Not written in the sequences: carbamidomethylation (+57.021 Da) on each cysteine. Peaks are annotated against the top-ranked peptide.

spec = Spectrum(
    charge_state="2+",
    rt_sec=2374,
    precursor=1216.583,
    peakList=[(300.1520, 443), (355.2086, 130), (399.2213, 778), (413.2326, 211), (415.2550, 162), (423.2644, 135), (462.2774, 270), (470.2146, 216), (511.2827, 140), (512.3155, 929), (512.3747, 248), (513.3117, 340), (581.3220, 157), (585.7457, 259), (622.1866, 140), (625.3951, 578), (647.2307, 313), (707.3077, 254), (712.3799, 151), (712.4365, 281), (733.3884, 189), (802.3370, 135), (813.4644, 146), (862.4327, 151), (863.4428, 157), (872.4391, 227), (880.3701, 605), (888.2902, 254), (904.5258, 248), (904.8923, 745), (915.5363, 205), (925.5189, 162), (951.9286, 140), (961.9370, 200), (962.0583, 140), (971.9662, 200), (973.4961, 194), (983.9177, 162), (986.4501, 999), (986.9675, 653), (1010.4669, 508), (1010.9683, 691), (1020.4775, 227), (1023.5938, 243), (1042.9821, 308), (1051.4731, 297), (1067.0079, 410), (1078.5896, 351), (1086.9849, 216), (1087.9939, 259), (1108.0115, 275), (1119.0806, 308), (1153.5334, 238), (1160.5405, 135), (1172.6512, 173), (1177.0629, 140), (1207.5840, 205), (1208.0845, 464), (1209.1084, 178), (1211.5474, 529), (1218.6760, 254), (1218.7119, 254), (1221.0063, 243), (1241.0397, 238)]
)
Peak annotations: 512.3155 is b(5); 399.2213 is internal DAIV; 1010.9683 is y(18)^2 isotope; 625.3951 is b(6); 1010.4669 is y(18)^2; 1208.0845 is precursor-NH3^2; 300.1520 is b(3); 1067.0079 is y(19)^2; 1078.5896 is b(10); 1051.4731 is b(19)^2; 712.4365 is b(7); 1108.0115 is b(20)^2; 462.2774 is y(4); 413.2326 is b(4); 1207.5840 is precursor-H2O^2; 733.3884 is y(7); 863.4428 is y(8) isotope; 862.4327 is y(8); 813.4644 is b(8); 951.9286 is y(17)-H2O^2
Call: IDAIVISTQHDDFDEEAAMLAK
Assignment confidence: near certain, 99%
Other contenders: n/a
Modified residues: none
Calculated monoisotopic mass: 2431.1577 Da
Intensity explained: 39%
From protein: S-adenosylmethionine synthase (metK, A0A444W366)
Order taken from the database: I1-A3, Q9-H10, D11-D14, E16-A18, A21-K22

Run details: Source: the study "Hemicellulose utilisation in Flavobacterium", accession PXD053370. In terms of species, the sample is from Flavobacterium sp. F52. The sample: strain: DSM2064 (UW101); material: whole cells; medium: minimal A medium with xyloglucan. Proteins were proteolysed with trypsin. Instrument of acquisition: Orbitrap Fusion.